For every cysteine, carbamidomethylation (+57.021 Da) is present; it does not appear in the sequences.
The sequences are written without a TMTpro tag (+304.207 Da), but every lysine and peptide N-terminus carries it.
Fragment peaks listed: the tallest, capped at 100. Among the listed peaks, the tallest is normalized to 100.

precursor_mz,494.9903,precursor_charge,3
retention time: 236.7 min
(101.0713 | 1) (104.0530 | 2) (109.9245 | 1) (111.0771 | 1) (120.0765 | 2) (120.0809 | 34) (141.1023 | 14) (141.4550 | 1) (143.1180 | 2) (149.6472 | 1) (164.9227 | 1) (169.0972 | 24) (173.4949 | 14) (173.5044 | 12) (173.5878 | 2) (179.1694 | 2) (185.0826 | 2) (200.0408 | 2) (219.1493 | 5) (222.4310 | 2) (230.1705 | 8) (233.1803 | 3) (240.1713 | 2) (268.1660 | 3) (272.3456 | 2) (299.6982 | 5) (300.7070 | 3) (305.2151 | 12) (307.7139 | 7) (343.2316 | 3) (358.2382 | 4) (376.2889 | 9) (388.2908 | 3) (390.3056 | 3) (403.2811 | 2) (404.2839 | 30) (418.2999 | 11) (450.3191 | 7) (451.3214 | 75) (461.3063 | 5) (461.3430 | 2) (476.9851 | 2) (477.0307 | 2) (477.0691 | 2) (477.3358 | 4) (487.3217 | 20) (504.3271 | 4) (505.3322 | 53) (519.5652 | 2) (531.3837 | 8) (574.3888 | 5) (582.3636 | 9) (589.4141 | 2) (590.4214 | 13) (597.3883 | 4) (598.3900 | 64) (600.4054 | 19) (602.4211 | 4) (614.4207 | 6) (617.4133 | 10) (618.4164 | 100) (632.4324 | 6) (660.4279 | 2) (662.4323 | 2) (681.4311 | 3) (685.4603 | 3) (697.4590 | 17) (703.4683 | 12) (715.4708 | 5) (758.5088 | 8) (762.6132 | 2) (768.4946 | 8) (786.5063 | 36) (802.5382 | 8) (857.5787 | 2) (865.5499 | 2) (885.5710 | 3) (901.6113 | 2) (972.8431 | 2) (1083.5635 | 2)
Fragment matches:
| m/z | ion |
|---|---|
| 451.3214 | y1 |
| 598.3900 | y2 |
| 299.6982 | y2 2+ |
| 697.4590 | y3 |
| 768.4946 | y4 |
| 865.5499 | y5 |
| 404.2839 | b1 |
| 505.3322 | b2 |
| 618.4164 | b3 |
| 715.4708 | b4 |
| 786.5063 | b5 |
| 885.5710 | b6 |
| 487.3217 | b2-H2O |
| 600.4054 | b3-H2O |
| 376.2889 | a1 |
| 477.3358 | a2 |
| 590.4214 | a3 |
| 758.5088 | a5 |
| 857.5787 | a6 |
| 141.1023 | internal PA-CO |
| 169.0972 | internal PA |
| 268.1660 | internal PAV |
| 120.0809 | Imm-F |
| 305.2151 | intact tag |
Possible identities:
1. VTLPAVFK | confident
Modified residues: only the fixed ones; Formula: C59[13C]14H121N11[15N]4O16; Calculated mass: 1481.9467 Da; Cleavages seen: 7 of 7; Protein: Large ribosomal subunit protein uL4 (Rpl4, Q9D8E6); Residues: 22-29; Organism: Mus musculus; Neutral mass: 1481.949 Da; Residues the ladder does not order: none

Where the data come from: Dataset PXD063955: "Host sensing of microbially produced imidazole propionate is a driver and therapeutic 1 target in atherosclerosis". This one is from Mus musculus. Proteolytic enzyme: trypsin. Spectra were recorded on Orbitrap Fusion using HCD fragmentation.